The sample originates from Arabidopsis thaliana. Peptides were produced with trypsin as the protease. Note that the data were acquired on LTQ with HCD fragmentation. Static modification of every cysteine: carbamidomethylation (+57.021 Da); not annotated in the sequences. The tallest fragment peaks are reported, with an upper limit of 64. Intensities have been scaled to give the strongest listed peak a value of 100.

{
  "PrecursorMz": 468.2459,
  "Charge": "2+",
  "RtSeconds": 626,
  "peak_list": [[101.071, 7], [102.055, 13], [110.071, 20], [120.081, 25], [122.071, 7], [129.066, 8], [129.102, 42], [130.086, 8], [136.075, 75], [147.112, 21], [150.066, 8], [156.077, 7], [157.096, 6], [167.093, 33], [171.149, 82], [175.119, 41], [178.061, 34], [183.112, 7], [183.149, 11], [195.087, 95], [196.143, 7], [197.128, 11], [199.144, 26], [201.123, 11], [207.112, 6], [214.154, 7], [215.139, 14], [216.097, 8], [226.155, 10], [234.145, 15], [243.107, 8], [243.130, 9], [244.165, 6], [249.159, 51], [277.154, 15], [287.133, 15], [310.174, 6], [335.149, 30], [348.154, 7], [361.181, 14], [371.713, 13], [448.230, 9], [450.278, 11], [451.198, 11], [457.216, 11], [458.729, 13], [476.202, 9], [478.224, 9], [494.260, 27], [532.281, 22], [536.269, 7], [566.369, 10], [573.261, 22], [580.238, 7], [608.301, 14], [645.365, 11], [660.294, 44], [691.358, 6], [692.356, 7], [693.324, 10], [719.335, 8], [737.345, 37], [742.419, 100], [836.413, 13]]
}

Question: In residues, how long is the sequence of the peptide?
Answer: 8 residues long.

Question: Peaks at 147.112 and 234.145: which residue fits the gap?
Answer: The peaks are 87.033 apart, matching serine (S) with residue mass 87.032.

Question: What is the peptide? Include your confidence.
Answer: VVENPYSK, very strong

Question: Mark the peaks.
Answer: y1 147.11, y2 234.15, y4 494.26, y5 608.30, y6 737.35, y7 836.41, b2 199.14, y1-H2O 129.10, y1-NH3 130.09, y6-H2O 719.34, b3-H2O 310.17, a2 171.15, int(PYS) 348.15, imm. E 102.06, imm. Y 136.08